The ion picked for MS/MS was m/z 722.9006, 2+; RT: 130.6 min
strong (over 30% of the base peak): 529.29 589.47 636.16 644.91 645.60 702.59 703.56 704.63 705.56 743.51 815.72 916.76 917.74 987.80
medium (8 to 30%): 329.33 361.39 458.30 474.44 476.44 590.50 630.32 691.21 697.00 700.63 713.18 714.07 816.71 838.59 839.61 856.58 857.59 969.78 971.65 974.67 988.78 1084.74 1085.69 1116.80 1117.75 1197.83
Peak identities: 702.59 y6; 916.76 y8; 589.47 y5; 644.91 y11^2; 703.56 y6 isotope; 987.80 y9; 815.72 y7; 917.74 y8 isotope; 743.51 b7; 529.29 b5; 856.58 b8; 1197.83 b11; 630.32 b6; 988.78 y9 isotope; 458.30 b4; 361.39 y3; 838.59 b8-H2O; 1084.74 b10; 816.71 y7 isotope; 1116.80 y10; 474.44 y4; 329.33 b3; 590.50 y5 isotope; 969.78 y9-H2O; 1117.75 y10 isotope; 857.59 b8 isotope; 839.61 b8-H2O isotope; 971.65 b9; 1085.69 b10 isotope
Proposed peptide: GVD[Carbamidomethyl]EATIIDILTK (confidence 75%); else GVDE[Carbamidomethyl]ATIIDILTK (confidence 5%); else [Carbamidomethyl]-GVDEATIIDILTK (confidence 5%)
From protein: Annexin A1 (ANXA1, P04083)
Protein's organism: Homo sapiens
Observed mass: 1443.787 Da

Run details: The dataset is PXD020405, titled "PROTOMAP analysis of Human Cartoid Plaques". The analysed material came from Homo sapiens. The study compares the proteome of ruptured (ulcerated) regions of human carotid atherosclerotic plaques with stable plaque tissue from the same specimens, using the PROTOMAP approach. Sample conditions: material: carotid atherosclerotic plaque tissue; clinical group: carotid atherosclerosis; method: SDS-PAGE in-gel tryptic digest, label-free LC-MS/MS; fraction: gel band 14. Digest: trypsin. Which fragmentation method? CID. Fragment m/z values are accurate only to about 0.5.